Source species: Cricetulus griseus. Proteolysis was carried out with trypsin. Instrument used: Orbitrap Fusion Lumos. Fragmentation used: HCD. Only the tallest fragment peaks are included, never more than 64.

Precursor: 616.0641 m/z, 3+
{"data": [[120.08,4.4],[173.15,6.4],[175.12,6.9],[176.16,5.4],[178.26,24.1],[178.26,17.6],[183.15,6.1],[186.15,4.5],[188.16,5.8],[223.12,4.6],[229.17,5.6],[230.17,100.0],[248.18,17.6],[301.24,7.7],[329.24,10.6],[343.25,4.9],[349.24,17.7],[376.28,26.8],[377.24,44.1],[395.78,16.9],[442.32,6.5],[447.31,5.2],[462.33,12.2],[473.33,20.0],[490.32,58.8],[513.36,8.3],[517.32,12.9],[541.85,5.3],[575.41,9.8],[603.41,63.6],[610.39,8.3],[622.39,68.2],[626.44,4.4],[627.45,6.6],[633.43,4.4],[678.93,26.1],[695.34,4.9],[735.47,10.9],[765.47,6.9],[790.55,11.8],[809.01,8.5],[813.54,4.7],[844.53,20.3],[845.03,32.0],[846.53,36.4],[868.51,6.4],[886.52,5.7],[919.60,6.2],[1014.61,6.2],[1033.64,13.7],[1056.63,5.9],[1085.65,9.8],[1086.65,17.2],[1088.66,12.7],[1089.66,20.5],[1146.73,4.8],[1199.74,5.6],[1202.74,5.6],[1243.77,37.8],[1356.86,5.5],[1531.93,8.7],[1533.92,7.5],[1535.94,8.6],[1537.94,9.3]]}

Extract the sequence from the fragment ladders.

Given a precursor m/z of 616.0641 and a charge of 3+, the neutral mass equals 1845.170 Da.

y series (read from the C-terminus; start 19.018, water plus a proton):
y1 376.28: +357.26 = K(+229.16)
y3 790.55: +414.27 = possibly G + K(+229.16) (order not shown)
y4 919.60: +129.05 = E
y5 1033.64: +114.04 = N
y6 1146.73: +113.09 = L/I
y7 1243.77: +97.04 = P
y8 1356.86: +113.09 = L/I
Last y ion to MH+: 489.32 = possibly F + L/I, after taking off the terminal +229.16 (order not shown)

b series, reading in from the N-terminus, initial value a proton (1.007):
b1 377.24: +376.23 = F with the terminal +229.16
b2 490.32: +113.08 = L/I
b3 603.41: +113.09 = L/I
b5 813.54: +210.13 = possibly L/I + P (order not shown)
b7 1056.63: +243.09 = possibly D + Q, or E + N, or G + W (order not shown)
Last b ion to whole peptide (MH+, less water): 771.54 = a stretch of undetermined residues

These steps get as far as [TMT6plex]-FLLPLNE{414.27}K[TMT6plex], leaving the gaps open. Leu and Ile weigh the same, so both are written L.

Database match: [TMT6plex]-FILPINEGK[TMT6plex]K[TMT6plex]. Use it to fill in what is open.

GK[TMT6plex] accounts for the 414.27 gap (calc. 414.279).
Total: 1845.170 Da calculated, 1845.170 Da from the precursor.

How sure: 0.99
Peak annotations:
* 376.28 = y(1)
* 790.55 = y(3)
* 395.78 = y(3)²⁺
* 919.60 = y(4)
* 1033.64 = y(5)
* 517.32 = y(5)²⁺
* 1146.73 = y(6)
* 1243.77 = y(7)
* 622.39 = y(7)²⁺
* 1356.86 = y(8)
* 678.93 = y(8)²⁺
* 735.47 = y(9)²⁺
* 377.24 = b(1)
* 490.32 = b(2)
* 603.41 = b(3)
* 813.54 = b(5)
* 1056.63 = b(7)
* 349.24 = a(1)
* 462.33 = a(2)
* 575.41 = a(3)
* 610.39 = parent-NH3³⁺
* 868.51 = internal PINEGK[TMT6plex]
* 120.08 = immonium F
* 230.17 = intact tag